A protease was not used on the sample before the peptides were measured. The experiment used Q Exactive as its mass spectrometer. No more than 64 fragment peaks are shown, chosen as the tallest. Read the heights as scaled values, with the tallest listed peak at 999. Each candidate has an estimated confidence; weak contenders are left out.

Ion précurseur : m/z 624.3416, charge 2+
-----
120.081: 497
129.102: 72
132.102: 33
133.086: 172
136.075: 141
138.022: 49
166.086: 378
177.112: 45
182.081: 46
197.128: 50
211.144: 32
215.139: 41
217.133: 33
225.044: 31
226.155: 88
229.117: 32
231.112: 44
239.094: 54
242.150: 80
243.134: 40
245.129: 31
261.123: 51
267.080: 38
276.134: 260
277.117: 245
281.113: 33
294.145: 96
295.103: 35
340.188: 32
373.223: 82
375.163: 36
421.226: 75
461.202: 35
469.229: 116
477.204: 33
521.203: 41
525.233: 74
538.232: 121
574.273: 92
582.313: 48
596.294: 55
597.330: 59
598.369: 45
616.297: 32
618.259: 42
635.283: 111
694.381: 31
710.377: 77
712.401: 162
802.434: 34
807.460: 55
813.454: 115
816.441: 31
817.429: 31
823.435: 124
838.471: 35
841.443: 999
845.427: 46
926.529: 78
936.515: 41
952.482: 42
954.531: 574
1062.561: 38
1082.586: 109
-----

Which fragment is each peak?
166.086 (y1 +F); 294.145 (y2 +Q); 245.129 (b2 +FP); 373.223 (b3 +K); 712.401 (b6 +PEL); 841.443 (b7 +E); 421.226 (b7++); 954.531 (b8 +I); 1082.586 (b9 +Q); 276.134 (y2-H2O); 277.117 (y2-NH3); 823.435 (b7-H2O); 936.515 (b8-H2O); 217.133 (a2); 813.454 (a7); 926.529 (a8); 215.139 (internal-EL-CO); 226.155 (internal-PK); 242.150 (internal-IQ); 243.134 (internal-EL); 340.188 (internal-PEL); 469.229 (internal-PELE); 582.313 (internal-PELEI); 120.081 (immonium F)

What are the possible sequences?
FPKPELEIQF [secure, 99%]

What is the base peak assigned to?
That's b7 at m/z 841.443, in other words the first 7 residues (FPKPELE), charge 1+.

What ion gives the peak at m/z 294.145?
At m/z 294.145: y2, corresponding to the last 2 residues (QF), charge 1+.

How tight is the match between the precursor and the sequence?
m/z (calc) = 624.3372; error = +7.1 ppm.

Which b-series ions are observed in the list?
b2, b3, b6, b7, b8 and b9.